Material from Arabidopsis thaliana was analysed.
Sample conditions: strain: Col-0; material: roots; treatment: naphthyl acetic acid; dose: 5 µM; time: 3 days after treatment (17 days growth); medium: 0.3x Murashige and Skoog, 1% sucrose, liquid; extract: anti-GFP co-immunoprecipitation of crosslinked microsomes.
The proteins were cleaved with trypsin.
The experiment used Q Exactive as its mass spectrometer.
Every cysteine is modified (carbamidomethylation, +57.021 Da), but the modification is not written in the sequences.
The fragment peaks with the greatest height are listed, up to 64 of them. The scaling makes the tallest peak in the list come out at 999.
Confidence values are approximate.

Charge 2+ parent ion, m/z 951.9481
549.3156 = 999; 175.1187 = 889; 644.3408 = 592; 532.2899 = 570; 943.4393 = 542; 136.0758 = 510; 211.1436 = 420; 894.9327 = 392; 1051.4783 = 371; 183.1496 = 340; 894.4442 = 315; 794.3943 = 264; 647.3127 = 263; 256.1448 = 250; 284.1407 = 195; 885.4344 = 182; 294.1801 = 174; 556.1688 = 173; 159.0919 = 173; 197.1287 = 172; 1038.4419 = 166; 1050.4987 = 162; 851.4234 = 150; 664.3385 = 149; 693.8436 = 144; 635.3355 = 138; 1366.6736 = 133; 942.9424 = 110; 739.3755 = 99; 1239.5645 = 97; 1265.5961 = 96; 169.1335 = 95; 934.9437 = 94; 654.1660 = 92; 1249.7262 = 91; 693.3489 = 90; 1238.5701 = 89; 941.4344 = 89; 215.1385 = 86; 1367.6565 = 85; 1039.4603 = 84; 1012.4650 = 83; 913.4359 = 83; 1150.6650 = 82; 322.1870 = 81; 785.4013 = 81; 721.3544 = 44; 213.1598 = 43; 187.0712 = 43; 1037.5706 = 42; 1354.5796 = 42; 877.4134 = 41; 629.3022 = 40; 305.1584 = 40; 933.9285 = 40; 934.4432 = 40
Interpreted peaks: 549.32 (y4); 175.12 (y1); 532.29 (y4-NH3); 943.44 (p-NH3++); 894.44 (y15++); 647.31 (y5-NH3); 885.43 (y15-H2O++); 664.34 (y5); 942.94 (p-H2O++); 1239.56 (b11); 654.17 (b6); 1249.73 (y10); 1150.67 (y9); 322.19 (y2); 213.16 (int VL); 187.07 (b2); 1037.57 (y8); 1354.58 (b12); 305.16 (y2-NH3)
Match: DAEGQDVLLFIDNIFR plus a calcium ion in place of two protons (+37.947 Da), site not determined
Probability: 0.90
Neutral mass: 1901.882 Da